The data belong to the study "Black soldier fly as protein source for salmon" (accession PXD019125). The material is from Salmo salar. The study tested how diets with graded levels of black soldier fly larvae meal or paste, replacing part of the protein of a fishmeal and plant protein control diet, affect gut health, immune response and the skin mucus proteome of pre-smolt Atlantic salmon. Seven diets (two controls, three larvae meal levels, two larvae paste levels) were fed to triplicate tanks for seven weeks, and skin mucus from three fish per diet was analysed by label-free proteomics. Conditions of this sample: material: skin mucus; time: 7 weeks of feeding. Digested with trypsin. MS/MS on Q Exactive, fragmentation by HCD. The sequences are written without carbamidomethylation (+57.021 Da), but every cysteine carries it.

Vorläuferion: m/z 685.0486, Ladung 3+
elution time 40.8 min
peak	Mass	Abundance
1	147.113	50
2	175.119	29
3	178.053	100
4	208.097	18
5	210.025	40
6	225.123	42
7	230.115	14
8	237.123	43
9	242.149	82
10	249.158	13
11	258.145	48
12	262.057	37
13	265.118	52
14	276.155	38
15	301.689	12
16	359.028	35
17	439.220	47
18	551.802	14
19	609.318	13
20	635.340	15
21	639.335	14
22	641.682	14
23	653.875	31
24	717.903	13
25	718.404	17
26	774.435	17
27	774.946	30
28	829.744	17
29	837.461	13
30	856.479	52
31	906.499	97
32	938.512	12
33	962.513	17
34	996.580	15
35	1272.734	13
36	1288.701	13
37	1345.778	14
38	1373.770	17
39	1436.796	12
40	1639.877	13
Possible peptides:
1. IQTYLQSTRPIISLYEK - 0.99
Error: -0.8 ppm | Matched intensity: 51% | Backbone bonds with an ion: 8 of 16 | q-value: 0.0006 | Order taken from the database: I1-Q2, T3-Y4, S7-I12, S13-L14
Annotated peaks: 147.113 -> y1; 225.123 -> b2-NH3; 230.115 -> QT internal; 237.123 -> TY-CO internal; 242.149 -> b2; 258.145 -> y2-H2O; 265.118 -> TY internal; 276.155 -> y2; 439.220 -> y3; 639.335 -> y5; 653.875 -> y11++; 717.903 -> y12++; 718.404 -> y12++ isotope; 774.435 -> y13++; 906.499 -> y15++